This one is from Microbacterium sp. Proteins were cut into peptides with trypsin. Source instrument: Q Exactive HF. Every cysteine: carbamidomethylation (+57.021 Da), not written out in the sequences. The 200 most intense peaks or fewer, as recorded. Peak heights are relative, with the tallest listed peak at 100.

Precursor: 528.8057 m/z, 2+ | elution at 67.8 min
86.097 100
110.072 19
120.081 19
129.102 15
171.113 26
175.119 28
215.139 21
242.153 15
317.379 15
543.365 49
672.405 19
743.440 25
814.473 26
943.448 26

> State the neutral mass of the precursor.
Multiplying (m/z − 1.00728) by 2 gives a neutral mass of 1055.597 Da.

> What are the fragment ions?
86.097 → immonium L/I
543.365 → y5
175.119 → y1
814.473 → y8
743.440 → y7
215.139 → a2
672.405 → y6

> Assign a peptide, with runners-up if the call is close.
* ELAAEAIALR	0.99

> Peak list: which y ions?
y1, y5, y6, y7 and y8.

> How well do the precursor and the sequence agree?
The error is -0.6 ppm, given a calculated m/z of 528.8060.

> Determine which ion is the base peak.
At m/z 86.097: immonium L/I, corresponding to the immonium ion of leucine or isoleucine.